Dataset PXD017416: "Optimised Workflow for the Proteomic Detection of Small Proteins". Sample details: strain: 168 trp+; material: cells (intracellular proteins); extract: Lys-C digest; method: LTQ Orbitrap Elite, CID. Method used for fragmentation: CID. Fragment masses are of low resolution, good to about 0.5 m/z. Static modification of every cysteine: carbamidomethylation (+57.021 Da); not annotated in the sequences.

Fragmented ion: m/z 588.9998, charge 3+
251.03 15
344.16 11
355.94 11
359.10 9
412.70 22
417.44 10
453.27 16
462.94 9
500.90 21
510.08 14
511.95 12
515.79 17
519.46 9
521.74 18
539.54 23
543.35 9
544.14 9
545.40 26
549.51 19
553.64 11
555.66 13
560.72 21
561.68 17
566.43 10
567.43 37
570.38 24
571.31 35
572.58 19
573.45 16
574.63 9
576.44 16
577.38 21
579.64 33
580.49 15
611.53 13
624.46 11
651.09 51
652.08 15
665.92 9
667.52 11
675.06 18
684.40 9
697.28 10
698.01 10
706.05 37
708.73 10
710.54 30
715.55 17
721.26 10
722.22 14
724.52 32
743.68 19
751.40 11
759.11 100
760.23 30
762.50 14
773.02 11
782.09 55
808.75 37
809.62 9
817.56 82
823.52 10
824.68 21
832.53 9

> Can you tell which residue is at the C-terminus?
L/I, leucine or isoleucine.

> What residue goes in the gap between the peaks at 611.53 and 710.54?
The distance between the peaks is 99.01, which fits the residue mass of valine (V), 99.07.

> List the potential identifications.
RLIDIVNPTPQTVDAL
Match confidence: firm, 99%
Next best: n/a

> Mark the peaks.
b6++ (355.94), y4 (417.44), b9++ (511.95), b10++ (560.72), b5 (611.53), b11++ (624.46), b12++ (675.06), b6 (710.54), b13++ (724.52), y7 (743.68), b14++ (782.09), b15-H2O++ (808.75), b15++ (817.56), b7 (824.68)

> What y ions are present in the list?
y4 and y7.

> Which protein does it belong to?
Small ribosomal subunit protein uS10 (rpsJ, P21471), residues 72 to 87.